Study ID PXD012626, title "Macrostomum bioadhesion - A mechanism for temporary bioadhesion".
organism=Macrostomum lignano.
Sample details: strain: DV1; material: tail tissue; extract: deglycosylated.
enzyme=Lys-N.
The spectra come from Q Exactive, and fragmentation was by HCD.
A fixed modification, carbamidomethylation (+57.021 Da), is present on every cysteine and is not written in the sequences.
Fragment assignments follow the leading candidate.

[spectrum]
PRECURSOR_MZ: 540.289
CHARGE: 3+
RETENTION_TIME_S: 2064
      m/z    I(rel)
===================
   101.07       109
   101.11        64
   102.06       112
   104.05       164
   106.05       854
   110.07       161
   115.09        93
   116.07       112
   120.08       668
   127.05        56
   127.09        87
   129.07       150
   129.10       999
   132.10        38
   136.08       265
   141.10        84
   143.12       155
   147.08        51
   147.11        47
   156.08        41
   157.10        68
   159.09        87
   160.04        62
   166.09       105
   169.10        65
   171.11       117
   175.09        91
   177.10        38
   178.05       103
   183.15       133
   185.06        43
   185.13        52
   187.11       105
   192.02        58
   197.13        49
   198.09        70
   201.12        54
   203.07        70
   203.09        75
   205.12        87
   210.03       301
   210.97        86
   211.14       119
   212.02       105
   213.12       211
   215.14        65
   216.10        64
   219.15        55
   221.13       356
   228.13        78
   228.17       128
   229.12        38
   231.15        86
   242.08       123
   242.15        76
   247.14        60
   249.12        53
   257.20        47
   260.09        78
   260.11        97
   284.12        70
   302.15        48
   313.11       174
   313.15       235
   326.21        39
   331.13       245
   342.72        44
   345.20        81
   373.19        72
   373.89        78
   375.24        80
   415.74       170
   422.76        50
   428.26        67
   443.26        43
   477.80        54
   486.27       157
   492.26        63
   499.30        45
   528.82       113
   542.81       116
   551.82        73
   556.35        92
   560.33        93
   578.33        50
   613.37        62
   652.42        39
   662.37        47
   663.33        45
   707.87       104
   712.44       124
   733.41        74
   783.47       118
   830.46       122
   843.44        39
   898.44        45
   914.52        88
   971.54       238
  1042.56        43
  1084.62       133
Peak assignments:
b2(2+)	129.10
y1	106.05
internal AGSD	331.13
b10	971.54
M immonium	104.05
b10(2+)	486.27
b11	1084.62
b7	712.44
internal GSD-18	242.08
b8	783.47
b11(2+)	542.81
y2-18	187.11
b15(2+)	707.87
internal AMG	260.11
b5	556.35
b9	914.52
y2	205.12
internal GVA	228.13
internal GSD	260.09
internal GIA	242.15
internal AMGI	373.19
internal AGS-18	198.09
internal AGS	216.10
a1	101.11
b6	613.37
b12(2+)	578.33
internal VAM	302.15
b2	257.20
b4	443.26
Top hit: KKADIGVAMGIAGSDVS - very strong
Calculated mass: 1617.8396 Da
Explained intensity: 39%
Residues the ladder does not order: A3-D4, G13-D15